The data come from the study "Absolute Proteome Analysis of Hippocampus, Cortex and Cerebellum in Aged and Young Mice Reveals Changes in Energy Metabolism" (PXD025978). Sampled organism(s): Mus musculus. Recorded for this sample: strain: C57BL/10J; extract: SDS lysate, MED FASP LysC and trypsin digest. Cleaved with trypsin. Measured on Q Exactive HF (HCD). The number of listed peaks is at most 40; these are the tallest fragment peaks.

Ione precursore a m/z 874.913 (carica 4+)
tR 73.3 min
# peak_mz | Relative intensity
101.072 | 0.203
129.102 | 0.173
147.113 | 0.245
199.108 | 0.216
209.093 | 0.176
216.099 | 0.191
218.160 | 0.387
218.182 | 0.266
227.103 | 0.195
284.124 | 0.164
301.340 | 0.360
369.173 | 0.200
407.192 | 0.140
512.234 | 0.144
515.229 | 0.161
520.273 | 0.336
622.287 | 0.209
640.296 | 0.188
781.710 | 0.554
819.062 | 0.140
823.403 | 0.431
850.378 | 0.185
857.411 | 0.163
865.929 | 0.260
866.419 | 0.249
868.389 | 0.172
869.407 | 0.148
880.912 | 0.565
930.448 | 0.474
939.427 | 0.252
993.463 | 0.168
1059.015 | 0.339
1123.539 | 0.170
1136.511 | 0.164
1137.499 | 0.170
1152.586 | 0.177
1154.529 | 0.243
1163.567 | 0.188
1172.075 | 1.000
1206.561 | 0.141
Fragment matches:
- y(1) +K, 147.113
- y(5), 520.273
- y(9), 993.463
- y(15)^2, 823.403
- y(16)^2 +D, 880.912
- y(17)^2 +V, 930.448
- y(20)^2 +GSL, 1059.015
- y(21)^2 +E, 1123.539
- y(22)^2 +P, 1172.075
- y(22)^3, 781.710
- b(6), 640.296
- b(8) +PM, 868.389
- b(9) +A, 939.427
- b(11) +SQ, 1154.529
- y(1)-18, 129.102
- y(22)-17^2, 1163.567
- b(2)-17, 209.093
- b(4)-17, 407.192
- b(6)-18, 622.287
- b(8)-18, 850.378
- b(11)-18, 1136.511
- b(11)-17, 1137.499
- a(1), 101.072
- internal PT, 199.108
- internal SQ, 216.099
- internal EP, 227.103
- internal PEG, 284.124
- internal PPTSE, 512.234
- internal PMASQ, 515.229
Likeliest peptide: QPPTSEPMASQPEGSLVDGQRVPDTAWDGTQSK (90%)
Modified residues: none; Bond coverage: 12 of 32; Protein: Spectrin beta chain (Sptbn2, Q68FG2); Location: 2097-2129; Protein's organism: Mus musculus; Order not shown by the fragments: Q1-E6, P7-M8, S10-Q11, G14-L16, G19-D24, T25-D28, G29-S32